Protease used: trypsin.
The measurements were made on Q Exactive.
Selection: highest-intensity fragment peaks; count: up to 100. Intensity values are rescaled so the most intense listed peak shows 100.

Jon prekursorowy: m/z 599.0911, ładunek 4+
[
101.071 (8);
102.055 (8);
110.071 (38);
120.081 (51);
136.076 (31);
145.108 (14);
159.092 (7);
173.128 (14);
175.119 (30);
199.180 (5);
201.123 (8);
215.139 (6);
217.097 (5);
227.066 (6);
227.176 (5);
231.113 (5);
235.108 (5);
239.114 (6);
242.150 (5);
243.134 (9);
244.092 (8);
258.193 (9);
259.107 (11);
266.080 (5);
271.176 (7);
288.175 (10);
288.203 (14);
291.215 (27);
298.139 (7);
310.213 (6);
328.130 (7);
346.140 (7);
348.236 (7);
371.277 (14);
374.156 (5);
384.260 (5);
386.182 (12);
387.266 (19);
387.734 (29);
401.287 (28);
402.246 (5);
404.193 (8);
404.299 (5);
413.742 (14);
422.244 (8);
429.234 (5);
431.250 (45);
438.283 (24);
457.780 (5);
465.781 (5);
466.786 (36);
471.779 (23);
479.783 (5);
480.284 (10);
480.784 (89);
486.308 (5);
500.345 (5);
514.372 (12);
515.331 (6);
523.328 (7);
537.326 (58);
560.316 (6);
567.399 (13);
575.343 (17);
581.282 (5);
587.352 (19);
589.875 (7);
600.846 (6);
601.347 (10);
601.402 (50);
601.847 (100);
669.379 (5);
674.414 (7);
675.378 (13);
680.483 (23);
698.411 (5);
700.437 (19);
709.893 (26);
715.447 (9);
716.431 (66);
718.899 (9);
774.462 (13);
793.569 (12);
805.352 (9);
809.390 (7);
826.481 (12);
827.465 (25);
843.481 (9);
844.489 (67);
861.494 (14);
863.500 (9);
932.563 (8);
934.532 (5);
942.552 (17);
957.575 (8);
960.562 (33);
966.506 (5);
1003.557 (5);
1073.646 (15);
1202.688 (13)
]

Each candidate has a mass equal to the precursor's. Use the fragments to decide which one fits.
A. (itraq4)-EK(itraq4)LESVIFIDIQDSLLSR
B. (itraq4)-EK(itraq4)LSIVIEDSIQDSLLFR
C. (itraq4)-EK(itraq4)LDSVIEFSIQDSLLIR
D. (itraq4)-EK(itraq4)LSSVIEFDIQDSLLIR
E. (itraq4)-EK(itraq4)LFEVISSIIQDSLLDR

Final answer: C, (itraq4)-EK(itraq4)LDSVIEFSIQDSLLIR. Ion matches (b and y): 4 for A, 1 for B, 20 for C, 12 for D and 2 for E.

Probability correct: 0.99
Assignments: 175.119 is y1+, 288.203 is y2+, 401.287 is y3+, 514.372 is y4+, 601.402 is y5+, 716.431 is y6+, 844.489 is y7+, 957.575 is y8+, 774.462 is b4+, 387.734 is b4++, 861.494 is b5+, 431.250 is b5++, 960.562 is b6+, 480.784 is b6++, 1073.646 is b7+, 537.326 is b7++, 1202.688 is b8+, 601.847 is b8++, 675.378 is b9++, 718.899 is b10++, 271.176 is y2-NH3+, 384.260 is y3-NH3+, 826.481 is y7-H2O+, 827.465 is y7-NH3+, 413.742 is y7-H2O++, 843.481 is b5-H2O+, 422.244 is b5-H2O++, 942.552 is b6-H2O+, 471.779 is b6-H2O++, 709.893 is b10-H2O++, 932.563 is a6+, 173.128 is internal SI-CO, 199.180 is internal LL-CO, 201.123 is internal SI, 215.139 is internal IE-CO, 217.097 is internal FS-H2O, 227.176 is internal LL, 235.108 is internal FS, 242.150 is internal IQ, 243.134 is internal IE, 244.092 is internal QD, 429.234 is internal SVIE, 101.071 is Q immonium, 102.055 is E immonium, 120.081 is F immonium, 145.108 is intact tag